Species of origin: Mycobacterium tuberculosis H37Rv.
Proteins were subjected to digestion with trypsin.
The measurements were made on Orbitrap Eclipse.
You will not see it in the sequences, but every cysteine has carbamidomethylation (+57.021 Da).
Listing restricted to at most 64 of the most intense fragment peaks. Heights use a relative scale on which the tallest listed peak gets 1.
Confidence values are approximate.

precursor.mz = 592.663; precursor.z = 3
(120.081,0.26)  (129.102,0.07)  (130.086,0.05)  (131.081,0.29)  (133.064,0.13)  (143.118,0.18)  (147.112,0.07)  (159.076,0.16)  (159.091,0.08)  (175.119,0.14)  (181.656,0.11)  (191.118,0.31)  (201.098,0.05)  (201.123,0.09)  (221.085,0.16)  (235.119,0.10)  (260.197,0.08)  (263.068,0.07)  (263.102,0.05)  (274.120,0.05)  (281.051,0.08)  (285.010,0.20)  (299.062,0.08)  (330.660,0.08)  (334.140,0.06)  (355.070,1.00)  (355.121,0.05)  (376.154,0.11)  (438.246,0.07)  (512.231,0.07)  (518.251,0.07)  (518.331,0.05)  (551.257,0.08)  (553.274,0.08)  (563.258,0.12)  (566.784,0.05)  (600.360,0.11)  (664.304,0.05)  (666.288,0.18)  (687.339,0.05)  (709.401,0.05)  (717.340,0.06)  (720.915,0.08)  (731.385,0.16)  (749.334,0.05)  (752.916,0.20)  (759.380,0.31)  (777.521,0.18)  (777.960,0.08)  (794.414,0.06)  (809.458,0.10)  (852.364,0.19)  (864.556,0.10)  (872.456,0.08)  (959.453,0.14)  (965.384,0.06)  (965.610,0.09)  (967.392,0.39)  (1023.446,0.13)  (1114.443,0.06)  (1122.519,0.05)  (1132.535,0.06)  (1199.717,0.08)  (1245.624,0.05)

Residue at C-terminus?
K (lysine).

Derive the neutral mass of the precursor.
Neutral mass: 1774.967 Da; formula: (m/z − 1.00728) × 3.

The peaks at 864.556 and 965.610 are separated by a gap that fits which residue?
Observed difference: 101.054. Matching residue: threonine (T). Residue mass: 101.048.

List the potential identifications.
  SALSAM(+15.99)PHTSPPPLILK (secure, 99%)

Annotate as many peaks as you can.
y1	147.112
y2	260.197
y7	777.521
y8	864.556
y9	965.610
y11	1199.717
y11++	600.360
y13++	709.401
y14++	752.916
y15++	809.458
b2	159.076
y1-H2O	129.102
y1-NH3	130.086
y14-CH4SO++	720.915
a2	131.081

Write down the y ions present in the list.
y1, y2, y7, y8, y9, y11, y13, y14 and y15.

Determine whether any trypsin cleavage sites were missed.
Zero.